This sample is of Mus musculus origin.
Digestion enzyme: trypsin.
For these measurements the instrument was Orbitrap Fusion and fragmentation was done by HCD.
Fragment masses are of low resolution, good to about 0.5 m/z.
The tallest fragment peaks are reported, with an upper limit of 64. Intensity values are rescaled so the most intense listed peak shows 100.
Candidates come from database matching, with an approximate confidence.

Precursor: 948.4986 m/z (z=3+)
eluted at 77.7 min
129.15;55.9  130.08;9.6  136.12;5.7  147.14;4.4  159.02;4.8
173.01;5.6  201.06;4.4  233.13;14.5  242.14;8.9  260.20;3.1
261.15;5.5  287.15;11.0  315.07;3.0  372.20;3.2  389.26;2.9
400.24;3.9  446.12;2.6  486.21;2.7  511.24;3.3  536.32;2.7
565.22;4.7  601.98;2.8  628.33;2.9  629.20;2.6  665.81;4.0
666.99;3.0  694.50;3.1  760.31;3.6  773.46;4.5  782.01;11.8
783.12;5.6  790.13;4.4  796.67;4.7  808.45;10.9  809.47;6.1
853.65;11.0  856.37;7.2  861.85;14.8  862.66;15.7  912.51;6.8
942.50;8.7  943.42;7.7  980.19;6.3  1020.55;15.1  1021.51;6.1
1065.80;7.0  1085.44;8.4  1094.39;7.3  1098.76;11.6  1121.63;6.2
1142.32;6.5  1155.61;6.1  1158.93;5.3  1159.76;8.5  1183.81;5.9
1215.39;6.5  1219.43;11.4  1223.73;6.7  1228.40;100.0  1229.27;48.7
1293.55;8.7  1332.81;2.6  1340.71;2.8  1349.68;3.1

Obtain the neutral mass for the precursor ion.
The expression (m/z − 1.00728) × 3 evaluates to 2842.474 Da.

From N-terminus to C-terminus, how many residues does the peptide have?
25 amino acid residues.

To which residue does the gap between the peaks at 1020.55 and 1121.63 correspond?
The residue mass of threonine (T) is 101.05, which matches the gap of 101.08.

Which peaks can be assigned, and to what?
1228.40 (y22^2); 129.15 (y1-H2O); 1020.55 (y9); 861.85 (b15^2 or y23^3); 233.13 (a2); 1219.43 (y22-H2O^2 or y22-NH3^2); 808.45 (y7); 242.14 (y2-H2O); 942.50 (precursor-H2O^3); 1065.80 (y19^2); 912.51 (b16^2); 1121.63 (y10); 1021.51 (y9 isotope); 1183.81 (b21^2); 261.15 (b2); 159.02 (immonium W); 565.22 (y5); 796.67 (b14^2); 147.14 (y1); 372.20 (b3-NH3); 260.20 (y2); 389.26 (b3); 486.21 (b4)

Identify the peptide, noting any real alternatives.
1) FLKPVELRLPHCASMTPDGWSFALK (99%)

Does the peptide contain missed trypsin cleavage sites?
1 skipped, after R8.

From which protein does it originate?
Zona occludens protein 1 (Tjp1, B9EHJ3), residues 1624 to 1648.